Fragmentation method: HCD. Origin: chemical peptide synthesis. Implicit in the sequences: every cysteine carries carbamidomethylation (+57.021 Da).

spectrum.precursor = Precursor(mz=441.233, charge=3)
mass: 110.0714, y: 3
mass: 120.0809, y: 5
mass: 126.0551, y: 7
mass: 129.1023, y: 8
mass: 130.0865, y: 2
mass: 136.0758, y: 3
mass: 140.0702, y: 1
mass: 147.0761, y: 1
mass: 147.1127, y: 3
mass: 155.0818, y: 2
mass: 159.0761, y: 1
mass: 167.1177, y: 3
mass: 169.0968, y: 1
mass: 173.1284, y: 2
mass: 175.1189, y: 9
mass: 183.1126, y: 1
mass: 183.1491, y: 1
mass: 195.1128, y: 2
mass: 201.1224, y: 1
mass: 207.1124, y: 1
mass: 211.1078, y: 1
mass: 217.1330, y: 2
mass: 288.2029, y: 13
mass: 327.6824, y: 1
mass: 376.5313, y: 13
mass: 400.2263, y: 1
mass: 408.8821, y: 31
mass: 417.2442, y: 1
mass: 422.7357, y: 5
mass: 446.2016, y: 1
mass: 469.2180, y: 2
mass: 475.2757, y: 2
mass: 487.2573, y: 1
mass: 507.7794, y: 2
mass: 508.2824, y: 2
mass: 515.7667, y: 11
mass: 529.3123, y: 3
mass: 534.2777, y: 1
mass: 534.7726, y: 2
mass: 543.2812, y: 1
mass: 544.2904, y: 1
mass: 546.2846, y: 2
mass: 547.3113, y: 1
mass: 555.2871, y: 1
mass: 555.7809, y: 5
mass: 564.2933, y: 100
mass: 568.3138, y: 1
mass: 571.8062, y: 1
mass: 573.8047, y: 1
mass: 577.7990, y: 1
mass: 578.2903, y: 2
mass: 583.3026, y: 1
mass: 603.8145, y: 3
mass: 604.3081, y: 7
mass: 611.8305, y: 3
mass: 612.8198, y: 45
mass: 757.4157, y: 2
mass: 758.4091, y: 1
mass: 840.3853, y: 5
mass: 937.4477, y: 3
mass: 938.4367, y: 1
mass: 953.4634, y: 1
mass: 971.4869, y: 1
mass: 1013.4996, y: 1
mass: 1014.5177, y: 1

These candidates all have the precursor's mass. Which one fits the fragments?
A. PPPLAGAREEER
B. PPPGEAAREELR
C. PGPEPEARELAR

Candidate B. How many b and y ions match? 5 for A, 10 for B and 4 for C.

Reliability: 0.99
Peak assignments: 155.0818 = internal-PG, 167.1177 = a2, 175.1189 = y1, 195.1128 = b2, 288.2029 = y2, 376.5313 = y10(3+), 408.8821 = y11(3+), 417.2442 = y3, 422.7357 = y7(2+), 487.2573 = y8(2+), 515.7667 = y9(2+), 546.2846 = y4, 555.2871 = y10-H2O(2+), 555.7809 = y10-NH3(2+), 564.2933 = y10(2+), 603.8145 = y11-H2O(2+), 604.3081 = y11-NH3(2+), 612.8198 = y11(2+), 1013.4996 = y9-NH3